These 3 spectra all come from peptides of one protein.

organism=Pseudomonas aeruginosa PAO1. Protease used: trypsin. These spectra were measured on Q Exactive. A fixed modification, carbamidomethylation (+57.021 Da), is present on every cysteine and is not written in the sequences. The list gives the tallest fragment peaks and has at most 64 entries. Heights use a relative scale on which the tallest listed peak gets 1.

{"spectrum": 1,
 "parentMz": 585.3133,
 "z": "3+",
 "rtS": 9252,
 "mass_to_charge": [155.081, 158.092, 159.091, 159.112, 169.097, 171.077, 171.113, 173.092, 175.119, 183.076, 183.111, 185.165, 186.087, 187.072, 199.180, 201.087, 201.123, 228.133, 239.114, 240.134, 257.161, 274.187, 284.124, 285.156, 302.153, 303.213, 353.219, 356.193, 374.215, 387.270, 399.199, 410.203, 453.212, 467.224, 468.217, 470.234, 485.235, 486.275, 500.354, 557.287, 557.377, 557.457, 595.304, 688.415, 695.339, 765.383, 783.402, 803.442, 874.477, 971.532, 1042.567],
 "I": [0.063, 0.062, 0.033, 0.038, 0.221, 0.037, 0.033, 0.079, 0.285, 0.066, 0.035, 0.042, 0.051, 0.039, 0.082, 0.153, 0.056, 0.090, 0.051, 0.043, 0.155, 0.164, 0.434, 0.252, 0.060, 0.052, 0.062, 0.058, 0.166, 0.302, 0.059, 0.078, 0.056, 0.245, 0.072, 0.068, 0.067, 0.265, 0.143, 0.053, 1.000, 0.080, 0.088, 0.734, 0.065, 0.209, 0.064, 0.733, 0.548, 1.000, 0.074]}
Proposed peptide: EALNGLNAPADMGLIVR
Est. probability: 99%
Peak identities: 158.09 y1-NH3, 169.10 int AP, 171.11 int GL, 173.09 a2, 175.12 y1, 183.08 b2-H2O, 186.09 int NA, 187.07 int AD, 201.09 b2, 228.13 int LN, 240.13 int APA, 257.16 y2-NH3, 274.19 y2, 284.12 int PAD, 285.16 int LNG, 302.15 int MGL, 356.19 int ALNG, 387.27 y3, 399.20 int NGLN, 410.20 b4-H2O, 467.22 b5-H2O, 485.24 b5, 486.28 y9^2, 500.35 y4, 557.38 y5, 688.42 y6, 695.34 b7-NH3, 765.38 b8-H2O, 783.40 b8, 803.44 y7, 874.48 y8, 971.53 y9, 1042.57 y10

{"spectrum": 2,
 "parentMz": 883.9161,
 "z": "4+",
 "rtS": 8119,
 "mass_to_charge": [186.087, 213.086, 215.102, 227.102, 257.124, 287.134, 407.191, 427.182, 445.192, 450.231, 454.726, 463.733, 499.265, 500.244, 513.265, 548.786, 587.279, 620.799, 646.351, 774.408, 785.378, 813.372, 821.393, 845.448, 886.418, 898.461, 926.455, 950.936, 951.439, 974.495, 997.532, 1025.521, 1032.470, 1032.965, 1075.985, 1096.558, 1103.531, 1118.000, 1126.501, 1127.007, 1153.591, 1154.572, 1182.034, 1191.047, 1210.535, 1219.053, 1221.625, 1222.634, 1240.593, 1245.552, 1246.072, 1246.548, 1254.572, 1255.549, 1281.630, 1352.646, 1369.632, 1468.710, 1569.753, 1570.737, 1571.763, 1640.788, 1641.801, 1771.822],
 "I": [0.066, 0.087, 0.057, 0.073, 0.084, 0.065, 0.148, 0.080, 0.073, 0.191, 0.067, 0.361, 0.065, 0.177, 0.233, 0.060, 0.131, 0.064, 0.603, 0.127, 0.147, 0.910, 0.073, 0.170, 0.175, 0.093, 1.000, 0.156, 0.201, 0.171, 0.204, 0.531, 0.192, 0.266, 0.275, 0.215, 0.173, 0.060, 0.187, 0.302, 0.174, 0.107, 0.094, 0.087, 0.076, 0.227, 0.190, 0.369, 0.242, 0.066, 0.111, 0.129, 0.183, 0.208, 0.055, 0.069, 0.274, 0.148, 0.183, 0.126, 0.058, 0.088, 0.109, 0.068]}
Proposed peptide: LRDDSPELVAGQTSYEMATVEHEEAQPVSSTR
Est. probability: 99%
Peak identities: 186.09 int GQ, 227.10 int PE, 257.12 int AGQ, 287.13 int GQT, 407.19 b7^2, 450.23 y4, 454.73 b8-H2O^2, 463.73 b8^2, 500.24 b4, 513.27 b9^2, 548.79 b10^2, 587.28 b5, 620.80 y11^2, 646.35 y6, 774.41 y7, 785.38 y14^2, 813.37 b7, 845.45 y8, 886.42 y16^2, 898.46 a8, 926.46 b8, 950.94 y17^2, 951.44 y17^2 iso1, 974.50 y9, 997.53 a9, 1025.52 b9, 1032.47 y18^2, 1032.97 y18^2 iso1, 1075.99 y19^2, 1096.56 b10, 1103.53 y10, 1118.00 y20-NH3^2, 1126.50 y20^2, 1127.01 y20^2 iso1, 1153.59 b11, 1182.03 y21-NH3^2, 1210.54 y22-NH3^2, 1219.05 y22^2, 1240.59 y11, 1245.55 y23-H2O^2, 1246.07 y23-NH3^2, 1254.57 y23^2, 1281.63 b12, 1369.63 y12, 1468.71 y13, 1569.75 y14, 1640.79 y15, 1641.80 y15 iso1, 1771.82 y16

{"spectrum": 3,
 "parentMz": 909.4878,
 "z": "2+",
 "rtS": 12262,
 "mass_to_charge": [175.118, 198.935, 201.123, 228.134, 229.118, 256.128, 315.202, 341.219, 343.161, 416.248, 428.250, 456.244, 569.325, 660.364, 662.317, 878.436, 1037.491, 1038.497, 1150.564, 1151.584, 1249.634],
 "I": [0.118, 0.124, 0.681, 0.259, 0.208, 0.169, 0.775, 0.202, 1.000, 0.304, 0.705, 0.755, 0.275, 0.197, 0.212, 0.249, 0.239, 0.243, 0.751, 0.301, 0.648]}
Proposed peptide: DIGGLIVIDFIDMTPAK
Est. probability: 99%
Peak identities: 201.12 a2, 228.13 int IGG, 229.12 b2, 315.20 y3, 341.22 int IGGL, 343.16 b4, 416.25 y4, 428.25 a5, 456.24 b5, 569.33 b6, 662.32 y6, 1037.49 y9, 1038.50 y9 iso1, 1150.56 y10, 1249.63 y11

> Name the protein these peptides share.
Ribonuclease E (rne, Q9HZM8).

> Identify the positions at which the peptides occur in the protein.
EALNGLNAPADMGLIVR (151-167), DIGGLIVIDFIDMTPAK (335-351), LRDDSPELVAGQTSYEMATVEHEEAQPVSSTR (485-516).

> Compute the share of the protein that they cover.
66/1057 residues (6%).